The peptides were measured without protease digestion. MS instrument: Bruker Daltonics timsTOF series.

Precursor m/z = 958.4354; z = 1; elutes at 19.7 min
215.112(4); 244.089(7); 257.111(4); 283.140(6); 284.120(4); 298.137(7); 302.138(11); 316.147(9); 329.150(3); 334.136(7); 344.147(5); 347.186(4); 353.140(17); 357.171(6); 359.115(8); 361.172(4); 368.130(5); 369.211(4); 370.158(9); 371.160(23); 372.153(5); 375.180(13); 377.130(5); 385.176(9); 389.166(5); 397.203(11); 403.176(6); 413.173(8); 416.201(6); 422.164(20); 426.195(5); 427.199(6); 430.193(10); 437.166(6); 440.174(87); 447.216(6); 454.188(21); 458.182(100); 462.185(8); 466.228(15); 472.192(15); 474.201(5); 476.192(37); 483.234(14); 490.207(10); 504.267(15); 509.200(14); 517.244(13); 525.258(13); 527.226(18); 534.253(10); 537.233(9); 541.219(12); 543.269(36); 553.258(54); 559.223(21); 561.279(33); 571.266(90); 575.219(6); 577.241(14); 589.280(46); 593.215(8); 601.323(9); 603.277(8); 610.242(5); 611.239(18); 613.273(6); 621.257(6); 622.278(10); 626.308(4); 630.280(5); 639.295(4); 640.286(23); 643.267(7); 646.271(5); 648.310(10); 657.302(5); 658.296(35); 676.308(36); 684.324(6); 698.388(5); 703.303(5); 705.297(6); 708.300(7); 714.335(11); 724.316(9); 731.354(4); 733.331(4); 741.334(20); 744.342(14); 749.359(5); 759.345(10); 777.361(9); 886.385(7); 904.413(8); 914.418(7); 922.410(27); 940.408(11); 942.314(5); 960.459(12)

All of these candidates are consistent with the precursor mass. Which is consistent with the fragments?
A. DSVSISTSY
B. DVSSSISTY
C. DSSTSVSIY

The answer is B. The b and y ions that match come to 6 for A, 10 for B and 2 for C.

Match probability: 99%
Fragment matches:
370.16,y3
483.23,y4
657.30,y6
744.34,y7
302.14,b3
389.17,b4
476.19,b5
589.28,b6
676.31,b7
777.36,b8
639.30,y6-H2O
371.16,b4-H2O
458.18,b5-H2O
571.27,b6-H2O
658.30,b7-H2O
759.35,b8-H2O
361.17,a4
561.28,a6
648.31,a7
749.36,a8
940.41,precursor-H2O
375.18,internal SSSI